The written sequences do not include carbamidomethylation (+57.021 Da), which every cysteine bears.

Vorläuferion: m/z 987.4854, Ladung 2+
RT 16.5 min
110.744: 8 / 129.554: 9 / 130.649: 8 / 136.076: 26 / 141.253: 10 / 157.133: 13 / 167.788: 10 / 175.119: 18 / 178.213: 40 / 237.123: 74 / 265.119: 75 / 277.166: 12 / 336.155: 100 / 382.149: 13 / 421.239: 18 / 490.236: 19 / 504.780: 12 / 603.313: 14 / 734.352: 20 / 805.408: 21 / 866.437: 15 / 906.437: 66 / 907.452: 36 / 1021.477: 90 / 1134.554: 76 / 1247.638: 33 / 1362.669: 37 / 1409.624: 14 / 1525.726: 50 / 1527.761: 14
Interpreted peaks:
175.12 → y1+
490.24 → y4+
603.31 → y5+
734.35 → y6+
805.41 → y7+
906.44 → y8+
1021.48 → y9+
1134.55 → y10+
1247.64 → y11+
1362.67 → y12+
1525.73 → y13+
265.12 → b2+
336.16 → b3+
237.12 → a2+
136.08 → Y immonium
Best match: TYAIYDLLDTAMINNSR [99%]
Monoisotopic mass: 1972.9564 Da | Bonds covered: 13 of 16 | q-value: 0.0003

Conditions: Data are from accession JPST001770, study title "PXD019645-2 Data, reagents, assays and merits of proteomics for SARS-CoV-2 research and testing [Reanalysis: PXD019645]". The digestion used trypsin. The instrument used was Orbitrap Fusion Lumos.